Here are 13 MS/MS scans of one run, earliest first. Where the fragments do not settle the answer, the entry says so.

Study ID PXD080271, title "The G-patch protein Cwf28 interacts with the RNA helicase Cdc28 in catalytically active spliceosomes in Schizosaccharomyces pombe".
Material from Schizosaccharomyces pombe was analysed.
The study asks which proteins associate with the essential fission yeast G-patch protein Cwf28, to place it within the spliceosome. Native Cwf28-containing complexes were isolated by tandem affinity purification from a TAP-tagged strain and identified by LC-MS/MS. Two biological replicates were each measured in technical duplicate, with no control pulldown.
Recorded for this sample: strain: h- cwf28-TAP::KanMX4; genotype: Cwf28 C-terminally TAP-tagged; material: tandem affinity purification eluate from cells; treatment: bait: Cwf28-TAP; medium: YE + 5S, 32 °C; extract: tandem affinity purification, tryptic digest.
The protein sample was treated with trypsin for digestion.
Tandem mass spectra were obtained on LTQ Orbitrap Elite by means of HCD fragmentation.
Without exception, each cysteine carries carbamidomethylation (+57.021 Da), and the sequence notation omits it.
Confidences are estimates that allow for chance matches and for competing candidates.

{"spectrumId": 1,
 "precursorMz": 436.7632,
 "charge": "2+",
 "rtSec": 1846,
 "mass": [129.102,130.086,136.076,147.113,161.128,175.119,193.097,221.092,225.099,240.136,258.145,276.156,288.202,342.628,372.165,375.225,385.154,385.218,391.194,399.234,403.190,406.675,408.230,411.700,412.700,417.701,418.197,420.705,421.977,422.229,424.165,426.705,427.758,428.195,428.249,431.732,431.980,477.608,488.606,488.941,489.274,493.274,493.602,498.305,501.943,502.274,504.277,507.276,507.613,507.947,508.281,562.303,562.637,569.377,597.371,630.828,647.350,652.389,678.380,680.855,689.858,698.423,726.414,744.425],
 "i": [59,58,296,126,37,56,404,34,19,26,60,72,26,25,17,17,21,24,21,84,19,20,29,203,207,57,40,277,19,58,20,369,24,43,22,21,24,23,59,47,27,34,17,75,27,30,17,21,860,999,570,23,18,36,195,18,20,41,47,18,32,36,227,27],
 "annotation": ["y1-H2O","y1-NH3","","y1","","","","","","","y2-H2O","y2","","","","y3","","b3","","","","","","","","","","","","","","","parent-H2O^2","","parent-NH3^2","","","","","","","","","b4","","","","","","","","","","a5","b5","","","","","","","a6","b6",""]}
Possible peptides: {"RVEIVEK": "about even, 50%", "anything else": "about even, 50%"}

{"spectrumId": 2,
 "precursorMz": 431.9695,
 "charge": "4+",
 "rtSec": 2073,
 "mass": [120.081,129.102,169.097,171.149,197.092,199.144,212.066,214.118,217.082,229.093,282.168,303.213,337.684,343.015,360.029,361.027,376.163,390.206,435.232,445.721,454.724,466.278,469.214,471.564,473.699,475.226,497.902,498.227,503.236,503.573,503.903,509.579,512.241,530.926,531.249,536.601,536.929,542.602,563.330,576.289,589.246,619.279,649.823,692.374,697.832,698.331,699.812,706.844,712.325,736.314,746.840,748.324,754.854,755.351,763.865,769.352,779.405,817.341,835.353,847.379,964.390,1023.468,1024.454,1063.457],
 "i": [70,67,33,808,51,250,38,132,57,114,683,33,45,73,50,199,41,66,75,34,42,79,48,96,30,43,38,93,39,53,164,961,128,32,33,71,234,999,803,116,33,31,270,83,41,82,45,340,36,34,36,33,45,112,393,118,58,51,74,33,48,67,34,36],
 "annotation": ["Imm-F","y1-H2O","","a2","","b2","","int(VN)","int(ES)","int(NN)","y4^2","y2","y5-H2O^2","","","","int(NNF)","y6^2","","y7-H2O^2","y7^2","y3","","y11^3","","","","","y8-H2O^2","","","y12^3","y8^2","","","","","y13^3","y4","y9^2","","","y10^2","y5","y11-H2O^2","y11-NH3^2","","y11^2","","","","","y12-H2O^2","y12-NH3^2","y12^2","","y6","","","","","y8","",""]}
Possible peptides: {"VVNNFKDESEPYRK": "almost certain, 99%"}

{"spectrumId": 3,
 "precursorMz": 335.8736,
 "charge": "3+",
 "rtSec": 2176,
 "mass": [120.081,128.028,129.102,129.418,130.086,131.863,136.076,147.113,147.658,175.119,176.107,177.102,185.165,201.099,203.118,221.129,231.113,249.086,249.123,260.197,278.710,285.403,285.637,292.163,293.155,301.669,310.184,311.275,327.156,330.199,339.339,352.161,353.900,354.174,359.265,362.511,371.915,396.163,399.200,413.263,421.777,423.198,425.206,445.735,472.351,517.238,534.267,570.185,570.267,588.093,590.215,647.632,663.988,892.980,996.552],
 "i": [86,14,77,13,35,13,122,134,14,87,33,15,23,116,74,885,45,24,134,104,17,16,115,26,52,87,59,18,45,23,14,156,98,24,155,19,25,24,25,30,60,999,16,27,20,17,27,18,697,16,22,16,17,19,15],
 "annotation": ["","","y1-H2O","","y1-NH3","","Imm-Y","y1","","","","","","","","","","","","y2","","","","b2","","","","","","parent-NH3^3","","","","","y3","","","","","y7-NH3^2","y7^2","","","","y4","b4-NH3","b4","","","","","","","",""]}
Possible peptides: {"YKNQLVLK": "highly likely, 90%"}

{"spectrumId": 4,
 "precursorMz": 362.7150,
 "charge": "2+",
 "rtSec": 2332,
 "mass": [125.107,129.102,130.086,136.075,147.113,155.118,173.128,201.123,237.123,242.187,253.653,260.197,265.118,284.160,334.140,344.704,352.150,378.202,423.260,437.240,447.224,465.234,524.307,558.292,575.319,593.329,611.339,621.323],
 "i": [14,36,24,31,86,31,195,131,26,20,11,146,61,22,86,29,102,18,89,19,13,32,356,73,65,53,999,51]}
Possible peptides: no peptide assigned

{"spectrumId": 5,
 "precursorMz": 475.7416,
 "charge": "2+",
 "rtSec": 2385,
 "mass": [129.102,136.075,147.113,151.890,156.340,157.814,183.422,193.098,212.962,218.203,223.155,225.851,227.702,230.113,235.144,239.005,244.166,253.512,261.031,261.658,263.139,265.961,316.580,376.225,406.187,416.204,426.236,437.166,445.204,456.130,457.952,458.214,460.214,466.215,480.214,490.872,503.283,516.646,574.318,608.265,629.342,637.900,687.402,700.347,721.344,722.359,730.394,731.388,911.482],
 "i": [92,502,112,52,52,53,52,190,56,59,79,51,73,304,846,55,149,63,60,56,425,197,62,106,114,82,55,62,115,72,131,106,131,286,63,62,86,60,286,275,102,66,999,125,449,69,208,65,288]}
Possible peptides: no peptide assigned

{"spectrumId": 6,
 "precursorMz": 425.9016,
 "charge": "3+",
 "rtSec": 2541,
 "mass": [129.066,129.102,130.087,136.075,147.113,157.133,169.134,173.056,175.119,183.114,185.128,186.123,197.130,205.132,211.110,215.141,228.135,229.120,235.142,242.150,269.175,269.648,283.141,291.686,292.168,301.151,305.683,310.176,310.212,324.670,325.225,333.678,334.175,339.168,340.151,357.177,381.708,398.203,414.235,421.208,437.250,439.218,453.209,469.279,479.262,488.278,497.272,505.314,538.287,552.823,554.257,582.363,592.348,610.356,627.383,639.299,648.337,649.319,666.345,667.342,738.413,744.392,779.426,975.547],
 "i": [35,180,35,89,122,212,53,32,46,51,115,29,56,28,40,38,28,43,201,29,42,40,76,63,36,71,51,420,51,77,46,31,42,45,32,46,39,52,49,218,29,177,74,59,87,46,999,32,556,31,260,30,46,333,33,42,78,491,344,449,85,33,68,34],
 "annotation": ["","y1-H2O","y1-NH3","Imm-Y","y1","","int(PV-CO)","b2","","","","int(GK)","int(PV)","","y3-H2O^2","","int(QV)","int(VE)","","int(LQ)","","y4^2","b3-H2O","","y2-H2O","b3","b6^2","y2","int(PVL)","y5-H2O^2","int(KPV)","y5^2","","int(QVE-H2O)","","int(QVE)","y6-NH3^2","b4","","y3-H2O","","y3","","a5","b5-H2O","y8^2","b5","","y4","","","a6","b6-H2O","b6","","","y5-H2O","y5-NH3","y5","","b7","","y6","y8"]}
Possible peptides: {"DGKPVLQVEYK": "almost certain, 99%"}

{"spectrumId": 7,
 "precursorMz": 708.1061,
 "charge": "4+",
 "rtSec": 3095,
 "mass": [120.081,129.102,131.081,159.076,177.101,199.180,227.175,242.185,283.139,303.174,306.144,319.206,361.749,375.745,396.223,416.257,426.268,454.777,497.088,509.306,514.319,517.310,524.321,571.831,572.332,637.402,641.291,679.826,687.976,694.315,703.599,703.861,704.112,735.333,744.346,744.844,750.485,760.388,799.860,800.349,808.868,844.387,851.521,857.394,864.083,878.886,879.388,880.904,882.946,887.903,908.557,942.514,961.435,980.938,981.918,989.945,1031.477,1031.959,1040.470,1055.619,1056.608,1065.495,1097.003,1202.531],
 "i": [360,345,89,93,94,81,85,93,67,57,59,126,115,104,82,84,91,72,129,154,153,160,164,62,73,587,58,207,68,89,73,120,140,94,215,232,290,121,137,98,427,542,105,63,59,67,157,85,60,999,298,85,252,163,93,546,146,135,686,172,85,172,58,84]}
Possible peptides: unidentified

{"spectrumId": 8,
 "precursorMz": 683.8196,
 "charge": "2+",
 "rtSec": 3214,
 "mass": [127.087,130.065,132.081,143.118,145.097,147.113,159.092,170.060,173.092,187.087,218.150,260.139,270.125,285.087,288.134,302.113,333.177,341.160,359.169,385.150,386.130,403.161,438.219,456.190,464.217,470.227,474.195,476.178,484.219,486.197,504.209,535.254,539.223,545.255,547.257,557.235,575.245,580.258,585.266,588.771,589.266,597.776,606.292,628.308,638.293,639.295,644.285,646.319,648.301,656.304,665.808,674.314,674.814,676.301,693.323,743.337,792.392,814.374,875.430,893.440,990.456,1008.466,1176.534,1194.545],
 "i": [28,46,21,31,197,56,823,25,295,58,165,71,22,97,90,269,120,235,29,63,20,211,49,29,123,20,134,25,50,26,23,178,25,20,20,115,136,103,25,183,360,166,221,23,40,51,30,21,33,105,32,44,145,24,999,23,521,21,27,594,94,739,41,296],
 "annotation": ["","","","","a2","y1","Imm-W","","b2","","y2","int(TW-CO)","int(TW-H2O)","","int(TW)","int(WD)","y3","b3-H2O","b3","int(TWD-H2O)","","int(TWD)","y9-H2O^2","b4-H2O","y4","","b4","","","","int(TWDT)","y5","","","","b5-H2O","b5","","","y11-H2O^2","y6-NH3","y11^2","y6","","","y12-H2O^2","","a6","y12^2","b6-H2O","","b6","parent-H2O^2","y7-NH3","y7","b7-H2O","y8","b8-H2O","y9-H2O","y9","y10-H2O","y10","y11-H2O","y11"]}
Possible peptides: {"ATWDTVSAAMDAK": "almost certain, 99%"}

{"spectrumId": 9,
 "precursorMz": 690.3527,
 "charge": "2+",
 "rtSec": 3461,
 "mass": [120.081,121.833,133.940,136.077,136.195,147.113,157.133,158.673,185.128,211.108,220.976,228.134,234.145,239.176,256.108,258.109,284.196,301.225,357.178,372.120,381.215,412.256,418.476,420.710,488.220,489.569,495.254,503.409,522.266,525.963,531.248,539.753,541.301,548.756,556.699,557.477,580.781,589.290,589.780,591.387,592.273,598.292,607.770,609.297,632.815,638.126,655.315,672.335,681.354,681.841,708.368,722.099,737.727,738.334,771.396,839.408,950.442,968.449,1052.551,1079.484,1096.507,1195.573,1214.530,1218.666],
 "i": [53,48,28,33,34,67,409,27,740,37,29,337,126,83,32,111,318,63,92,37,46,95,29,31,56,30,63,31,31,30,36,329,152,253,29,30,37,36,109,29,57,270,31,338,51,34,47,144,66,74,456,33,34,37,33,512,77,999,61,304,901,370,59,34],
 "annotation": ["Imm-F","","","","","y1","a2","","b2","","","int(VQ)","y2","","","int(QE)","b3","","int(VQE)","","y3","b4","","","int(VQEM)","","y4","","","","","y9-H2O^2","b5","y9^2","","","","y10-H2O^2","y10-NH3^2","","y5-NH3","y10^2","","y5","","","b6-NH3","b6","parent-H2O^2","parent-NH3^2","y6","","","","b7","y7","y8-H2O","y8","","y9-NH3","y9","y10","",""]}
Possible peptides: {"ALVQEMVNNFSK": "almost certain, 99%"}

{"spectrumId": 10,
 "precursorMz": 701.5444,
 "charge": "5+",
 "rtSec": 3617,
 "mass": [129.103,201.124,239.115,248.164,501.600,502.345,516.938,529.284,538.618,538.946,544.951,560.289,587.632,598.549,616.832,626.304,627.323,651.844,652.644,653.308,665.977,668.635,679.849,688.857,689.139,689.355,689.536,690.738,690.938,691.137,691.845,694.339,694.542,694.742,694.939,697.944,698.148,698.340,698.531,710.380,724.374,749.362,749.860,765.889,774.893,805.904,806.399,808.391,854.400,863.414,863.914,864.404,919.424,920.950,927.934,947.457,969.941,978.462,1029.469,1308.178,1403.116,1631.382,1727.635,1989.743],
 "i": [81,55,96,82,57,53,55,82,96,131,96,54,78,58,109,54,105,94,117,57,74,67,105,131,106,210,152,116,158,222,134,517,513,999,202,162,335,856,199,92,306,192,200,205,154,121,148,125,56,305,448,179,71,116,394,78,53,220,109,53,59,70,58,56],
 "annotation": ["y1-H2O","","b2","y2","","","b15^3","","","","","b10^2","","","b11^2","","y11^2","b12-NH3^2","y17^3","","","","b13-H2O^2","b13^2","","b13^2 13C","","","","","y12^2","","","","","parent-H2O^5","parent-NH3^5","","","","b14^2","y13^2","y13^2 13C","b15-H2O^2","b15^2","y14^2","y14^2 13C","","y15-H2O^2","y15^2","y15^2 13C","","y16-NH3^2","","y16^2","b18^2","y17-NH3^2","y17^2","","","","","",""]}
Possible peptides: {"HTFIANLHNALSGATTEDLDEAVKFSEQSETK": "highly likely, 90%"}

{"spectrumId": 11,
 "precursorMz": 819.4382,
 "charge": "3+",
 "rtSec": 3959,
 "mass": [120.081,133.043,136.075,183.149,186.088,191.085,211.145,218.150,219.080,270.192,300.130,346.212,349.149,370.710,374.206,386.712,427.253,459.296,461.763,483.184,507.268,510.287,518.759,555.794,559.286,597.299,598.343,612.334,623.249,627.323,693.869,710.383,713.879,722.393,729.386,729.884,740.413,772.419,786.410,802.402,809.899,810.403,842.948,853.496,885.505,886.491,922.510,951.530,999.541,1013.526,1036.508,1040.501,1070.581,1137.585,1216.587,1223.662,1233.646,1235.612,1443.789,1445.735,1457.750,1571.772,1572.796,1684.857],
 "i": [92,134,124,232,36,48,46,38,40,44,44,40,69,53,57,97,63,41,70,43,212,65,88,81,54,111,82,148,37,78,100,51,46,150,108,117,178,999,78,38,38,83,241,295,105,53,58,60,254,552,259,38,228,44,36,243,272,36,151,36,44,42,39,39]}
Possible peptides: none found

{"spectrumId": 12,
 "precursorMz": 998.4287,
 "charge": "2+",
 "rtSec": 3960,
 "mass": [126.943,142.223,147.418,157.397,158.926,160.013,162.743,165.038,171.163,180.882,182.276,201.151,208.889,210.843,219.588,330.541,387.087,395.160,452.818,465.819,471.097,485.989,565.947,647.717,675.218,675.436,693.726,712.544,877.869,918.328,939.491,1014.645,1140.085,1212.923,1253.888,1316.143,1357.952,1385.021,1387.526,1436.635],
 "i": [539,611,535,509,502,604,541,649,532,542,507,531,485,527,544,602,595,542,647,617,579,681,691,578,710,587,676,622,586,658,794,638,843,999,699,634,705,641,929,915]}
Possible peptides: no confident match

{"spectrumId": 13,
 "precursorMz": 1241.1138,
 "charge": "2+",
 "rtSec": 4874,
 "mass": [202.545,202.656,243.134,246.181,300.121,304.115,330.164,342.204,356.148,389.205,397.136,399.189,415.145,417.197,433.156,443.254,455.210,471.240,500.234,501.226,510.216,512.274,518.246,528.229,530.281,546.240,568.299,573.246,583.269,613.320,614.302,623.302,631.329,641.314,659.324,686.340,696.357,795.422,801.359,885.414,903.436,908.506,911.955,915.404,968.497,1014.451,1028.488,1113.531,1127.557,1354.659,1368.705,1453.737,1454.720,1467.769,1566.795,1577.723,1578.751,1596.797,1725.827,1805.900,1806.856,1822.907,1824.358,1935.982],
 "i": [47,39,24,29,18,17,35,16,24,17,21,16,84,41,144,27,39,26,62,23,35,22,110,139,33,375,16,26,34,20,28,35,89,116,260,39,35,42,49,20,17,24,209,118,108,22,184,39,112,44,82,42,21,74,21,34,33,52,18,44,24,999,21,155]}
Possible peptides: no peptide assigned